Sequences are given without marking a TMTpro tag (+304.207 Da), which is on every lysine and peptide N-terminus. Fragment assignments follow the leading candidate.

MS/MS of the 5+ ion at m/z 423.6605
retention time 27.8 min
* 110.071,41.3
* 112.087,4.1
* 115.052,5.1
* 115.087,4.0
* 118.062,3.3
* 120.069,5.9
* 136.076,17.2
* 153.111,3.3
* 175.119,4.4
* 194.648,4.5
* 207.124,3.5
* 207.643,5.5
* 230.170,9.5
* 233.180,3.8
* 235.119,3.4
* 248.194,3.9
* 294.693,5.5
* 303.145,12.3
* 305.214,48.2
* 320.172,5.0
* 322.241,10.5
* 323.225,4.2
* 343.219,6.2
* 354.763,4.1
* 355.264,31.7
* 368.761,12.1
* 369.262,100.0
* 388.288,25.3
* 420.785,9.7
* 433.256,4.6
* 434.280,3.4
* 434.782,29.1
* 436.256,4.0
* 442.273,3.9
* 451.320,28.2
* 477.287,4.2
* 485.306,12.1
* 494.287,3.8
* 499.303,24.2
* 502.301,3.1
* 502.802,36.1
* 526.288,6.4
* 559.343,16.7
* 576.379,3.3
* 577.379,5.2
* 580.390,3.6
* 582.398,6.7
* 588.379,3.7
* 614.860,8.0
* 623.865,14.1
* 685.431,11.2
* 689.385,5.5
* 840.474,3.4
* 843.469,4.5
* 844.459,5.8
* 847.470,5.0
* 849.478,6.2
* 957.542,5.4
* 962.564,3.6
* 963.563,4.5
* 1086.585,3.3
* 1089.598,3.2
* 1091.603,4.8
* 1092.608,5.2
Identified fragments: 369.262: b1^2+, 305.214: intact tag, 110.071: imm(H), 502.802: y5^2+, 434.782: b2^2+, 451.320: y1, 499.303: b3^2+, 136.076: imm(Y), 559.343: y6^2+, 623.865: y7^2+, 685.431: y3, 614.860: y7-18^2+, 343.219: y3^2+, 294.693: y2^2+, 689.385: y8^2+, 320.172: YR internal, 433.256: IYR internal, 477.287: b6^3+, 112.087: imm(R-17), 494.287: y5-17^2+, 588.379: y2, 207.124: PH-28 internal, 235.119: PH internal
Candidates, best first: {"KMEIYRPHK": "99%"}
Monoisotopic mass: 2113.2652 Da
Error: +0.4 ppm
Explained intensity: 61%
Neutral mass: 2113.266 Da
Order not fixed by the main ion series: Y5-R6

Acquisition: Organism: Homo sapiens. The sample: strain: LNCaP; material: nuclear lysate. Enzymatic digestion was performed using trypsin. Instrument and fragmentation method: Orbitrap Exploris 480, HCD.